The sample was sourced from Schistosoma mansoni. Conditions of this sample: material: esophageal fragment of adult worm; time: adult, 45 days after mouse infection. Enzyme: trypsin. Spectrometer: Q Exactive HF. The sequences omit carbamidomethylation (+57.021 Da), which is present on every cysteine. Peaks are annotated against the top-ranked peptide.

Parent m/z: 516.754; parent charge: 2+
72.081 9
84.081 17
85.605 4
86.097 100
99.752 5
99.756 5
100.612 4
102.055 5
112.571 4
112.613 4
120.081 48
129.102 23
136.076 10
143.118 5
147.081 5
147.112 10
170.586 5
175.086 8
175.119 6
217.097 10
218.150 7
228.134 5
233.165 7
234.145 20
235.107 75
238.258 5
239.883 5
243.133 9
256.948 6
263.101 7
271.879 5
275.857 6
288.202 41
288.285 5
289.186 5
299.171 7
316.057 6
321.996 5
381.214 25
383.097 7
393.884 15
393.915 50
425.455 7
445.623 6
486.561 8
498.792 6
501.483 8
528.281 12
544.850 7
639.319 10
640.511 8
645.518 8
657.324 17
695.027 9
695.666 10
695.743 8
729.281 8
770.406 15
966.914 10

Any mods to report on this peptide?
Modifications to report: none.

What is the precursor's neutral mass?
1031.493 Da, which is the difference m/z − 1.00728 multiplied by 2.

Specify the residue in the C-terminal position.
Lysine, symbol K.

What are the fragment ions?
y1 (147.112) | y2 (234.145) | y3 (381.214) | y4 (528.281) | y5 (657.324) | y6 (770.406) | b2 (263.101) | y1-H2O (129.102) | y5-H2O (639.319) | a2 (235.107) | int IE (243.133) | K-NH3 immonium (84.081) | L/I immonium (86.097) | E immonium (102.055) | F immonium (120.081)

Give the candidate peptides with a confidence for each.
  DFIEFFSK	99%

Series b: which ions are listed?
b2.

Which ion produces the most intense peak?
At m/z 86.097: L/I immonium, corresponding to the immonium ion of leucine or isoleucine.

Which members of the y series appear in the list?
y1, y2, y3, y4, y5 and y6.

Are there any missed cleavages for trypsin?
None were missed.